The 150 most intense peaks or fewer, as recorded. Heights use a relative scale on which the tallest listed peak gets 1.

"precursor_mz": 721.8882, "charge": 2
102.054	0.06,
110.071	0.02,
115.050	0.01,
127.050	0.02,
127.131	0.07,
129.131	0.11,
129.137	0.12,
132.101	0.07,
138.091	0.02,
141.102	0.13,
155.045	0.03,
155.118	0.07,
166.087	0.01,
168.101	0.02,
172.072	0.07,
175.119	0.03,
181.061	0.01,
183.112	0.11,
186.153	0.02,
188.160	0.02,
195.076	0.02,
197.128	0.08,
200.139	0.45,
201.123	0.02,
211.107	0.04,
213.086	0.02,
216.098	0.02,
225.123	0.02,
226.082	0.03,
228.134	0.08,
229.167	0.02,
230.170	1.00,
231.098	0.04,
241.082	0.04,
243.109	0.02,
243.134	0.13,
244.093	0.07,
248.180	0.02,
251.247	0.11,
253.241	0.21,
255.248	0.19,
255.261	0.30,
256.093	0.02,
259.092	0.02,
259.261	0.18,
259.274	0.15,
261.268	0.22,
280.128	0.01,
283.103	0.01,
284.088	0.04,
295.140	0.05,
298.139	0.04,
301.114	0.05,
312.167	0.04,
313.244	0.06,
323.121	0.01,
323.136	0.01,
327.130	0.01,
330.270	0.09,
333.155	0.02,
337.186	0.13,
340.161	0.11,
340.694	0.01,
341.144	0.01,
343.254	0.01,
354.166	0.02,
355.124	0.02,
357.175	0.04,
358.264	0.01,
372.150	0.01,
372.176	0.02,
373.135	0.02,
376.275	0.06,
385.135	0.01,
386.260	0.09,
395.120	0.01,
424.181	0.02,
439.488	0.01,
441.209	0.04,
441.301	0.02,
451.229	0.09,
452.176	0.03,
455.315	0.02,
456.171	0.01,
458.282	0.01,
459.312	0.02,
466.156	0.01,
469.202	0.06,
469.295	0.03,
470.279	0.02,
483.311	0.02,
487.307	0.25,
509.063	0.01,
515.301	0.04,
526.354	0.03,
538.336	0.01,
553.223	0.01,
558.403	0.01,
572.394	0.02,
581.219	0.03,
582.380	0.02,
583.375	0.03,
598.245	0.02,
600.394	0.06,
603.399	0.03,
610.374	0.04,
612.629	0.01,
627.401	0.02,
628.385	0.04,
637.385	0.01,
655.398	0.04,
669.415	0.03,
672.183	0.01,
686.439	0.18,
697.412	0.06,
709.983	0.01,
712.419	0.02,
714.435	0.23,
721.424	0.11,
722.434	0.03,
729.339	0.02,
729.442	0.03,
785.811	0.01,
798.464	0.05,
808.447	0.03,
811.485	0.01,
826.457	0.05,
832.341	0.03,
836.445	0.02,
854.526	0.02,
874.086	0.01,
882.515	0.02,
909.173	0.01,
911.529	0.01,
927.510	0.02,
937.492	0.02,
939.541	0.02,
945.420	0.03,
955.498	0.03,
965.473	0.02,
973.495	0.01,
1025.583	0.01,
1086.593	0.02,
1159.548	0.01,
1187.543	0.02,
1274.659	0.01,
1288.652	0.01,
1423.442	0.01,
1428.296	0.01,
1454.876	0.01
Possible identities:
#1 NLEK[TMT6plex]PAGNEEL [0.75]
Marked peaks: y1 132.10; y7 729.34; y8 1086.59; b2 228.13; b3 357.18; b4 714.44; b5 811.49; b6 882.52; b7 939.54; b7 2+ 470.28; y2-H2O 243.13; y3-H2O 372.18; b2-NH3 211.11; b4-NH3 697.41; a2 200.14; a4 686.44; a6 854.53; imm(E) 102.05; tag ion 230.17; tag reporter 127.13; tag reporter 129.13; tag reporter 129.14

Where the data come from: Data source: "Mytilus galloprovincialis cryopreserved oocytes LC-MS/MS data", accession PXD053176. Sample from Mytilus galloprovincialis. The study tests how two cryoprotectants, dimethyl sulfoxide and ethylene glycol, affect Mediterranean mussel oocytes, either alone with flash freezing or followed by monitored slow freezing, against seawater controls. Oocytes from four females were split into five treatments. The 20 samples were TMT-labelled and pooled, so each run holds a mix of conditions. Conditions of this sample: material: oocytes; multiplexed conditions: seawater control, DMSO 1.5 M, ethylene glycol 1.5 M, each cryoprotectant with flash freezing or monitored slow freezing; fraction: 1. enzyme=trypsin. Data acquired on LTQ Orbitrap Elite.